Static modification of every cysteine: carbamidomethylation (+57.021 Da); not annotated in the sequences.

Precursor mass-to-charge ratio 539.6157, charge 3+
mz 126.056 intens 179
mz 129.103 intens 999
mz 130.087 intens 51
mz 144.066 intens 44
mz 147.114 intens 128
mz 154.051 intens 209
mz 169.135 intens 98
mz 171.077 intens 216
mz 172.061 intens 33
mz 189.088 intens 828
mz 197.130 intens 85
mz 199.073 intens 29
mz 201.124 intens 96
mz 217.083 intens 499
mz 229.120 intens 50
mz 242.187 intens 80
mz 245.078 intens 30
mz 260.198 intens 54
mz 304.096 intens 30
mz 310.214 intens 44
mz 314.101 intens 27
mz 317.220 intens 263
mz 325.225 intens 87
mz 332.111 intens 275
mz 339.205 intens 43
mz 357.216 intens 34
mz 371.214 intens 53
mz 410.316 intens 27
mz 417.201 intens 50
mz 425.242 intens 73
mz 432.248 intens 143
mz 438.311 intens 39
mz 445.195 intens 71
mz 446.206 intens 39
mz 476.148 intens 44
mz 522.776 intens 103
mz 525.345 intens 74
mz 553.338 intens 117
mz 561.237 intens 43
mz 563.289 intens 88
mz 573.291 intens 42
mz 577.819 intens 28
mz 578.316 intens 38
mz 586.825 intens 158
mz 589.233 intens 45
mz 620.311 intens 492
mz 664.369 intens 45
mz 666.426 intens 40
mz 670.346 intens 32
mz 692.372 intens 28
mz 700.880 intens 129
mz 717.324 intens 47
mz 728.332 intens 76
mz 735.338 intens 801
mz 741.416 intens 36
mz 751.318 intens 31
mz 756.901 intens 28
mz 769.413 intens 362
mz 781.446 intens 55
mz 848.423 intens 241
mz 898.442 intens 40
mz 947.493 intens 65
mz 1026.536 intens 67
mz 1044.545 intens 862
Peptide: SEDLKPVIDGMDGIK
Reliability: firm, 99%
Mods: none
Calculated monoisotopic mass: 1615.8127 Da
Error: +7.8 ppm
Matched intensity: 84%
Bond coverage: 13 of 14
Source protein: Protein kinase C zeta type (PRKCZ, Q05513)
Taxon: Homo sapiens
Measured neutral mass: 1615.825 Da
Peak labels:
- 147.11: y1
- 260.20: y2
- 317.22: y3
- 432.25: y4
- 563.29: y5
- 620.31: y6
- 735.34: y7
- 848.42: y8
- 947.49: y9
- 1044.55: y10
- 522.78: y10++
- 586.83: y11++
- 700.88: y13++
- 217.08: b2
- 332.11: b3
- 445.20: b4
- 573.29: b5
- 670.35: b6
- 769.41: b7
- 129.10: y1-H2O
- 130.09: y1-NH3
- 242.19: y2-H2O
- 717.32: y7-H2O
- 1026.54: y10-H2O
- 577.82: y11-H2O++
- 578.32: y11-NH3++
- 692.37: y13-NH3++
- 199.07: b2-H2O
- 314.10: b3-H2O
- 189.09: a2
- 417.20: a4
- 741.42: a7
- 169.14: internal PV-CO
- 197.13: internal PV
- 201.12: internal DL-CO
- 229.12: internal DL
- 245.08: internal ED
- 304.10: internal DGM
- 310.21: internal PVI
- 325.23: internal KPV
- 357.22: internal DLK
- 425.24: internal PVID
- 438.31: internal LKPV

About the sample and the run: The sample analysed here came from Homo sapiens. How were the ions fragmented? By HCD.